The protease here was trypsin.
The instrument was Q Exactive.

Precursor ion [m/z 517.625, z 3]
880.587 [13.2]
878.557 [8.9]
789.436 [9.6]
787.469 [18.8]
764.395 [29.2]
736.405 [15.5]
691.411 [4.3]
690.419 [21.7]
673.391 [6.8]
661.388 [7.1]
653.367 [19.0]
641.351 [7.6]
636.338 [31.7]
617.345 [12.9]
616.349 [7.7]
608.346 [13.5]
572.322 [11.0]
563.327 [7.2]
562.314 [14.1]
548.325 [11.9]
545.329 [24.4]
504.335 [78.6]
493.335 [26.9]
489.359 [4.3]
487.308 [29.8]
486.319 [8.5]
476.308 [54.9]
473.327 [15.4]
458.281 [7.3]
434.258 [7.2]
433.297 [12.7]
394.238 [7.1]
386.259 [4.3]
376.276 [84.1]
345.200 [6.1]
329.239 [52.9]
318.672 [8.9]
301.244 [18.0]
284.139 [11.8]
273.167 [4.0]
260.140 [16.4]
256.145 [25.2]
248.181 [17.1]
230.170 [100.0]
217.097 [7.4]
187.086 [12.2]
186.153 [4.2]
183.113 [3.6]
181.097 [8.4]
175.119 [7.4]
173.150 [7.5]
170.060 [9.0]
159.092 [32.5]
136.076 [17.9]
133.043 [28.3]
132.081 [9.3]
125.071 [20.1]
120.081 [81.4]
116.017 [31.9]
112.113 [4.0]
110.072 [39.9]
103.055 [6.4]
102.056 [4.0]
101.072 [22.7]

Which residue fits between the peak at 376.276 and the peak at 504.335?
The gap equals 128.059 and corresponds to glutamine (Q), which has a residue mass of 128.059.

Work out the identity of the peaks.
376.276 [y1]; 504.335 [y2]; 690.419 [y3]; 787.469 [y4]; 394.238 [y4++]; 329.239 [b1]; 476.308 [b2]; 636.338 [b3]; 764.395 [b4]; 487.308 [y2-NH3]; 673.391 [y3-NH3]; 301.244 [a1]; 608.346 [a3]; 736.405 [a4]; 256.145 [PW-CO internal]; 284.139 [PW internal]; 101.072 [imm. Q]; 120.081 [imm. F]; 133.043 [imm. C(cam)]; 159.092 [imm. W]; 230.170 [tag ion]

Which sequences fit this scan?
(+229.16)-VFC(+57.02)QPWQK(+229.16) (prob. 0.99)

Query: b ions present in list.
b1, b2, b3 and b4.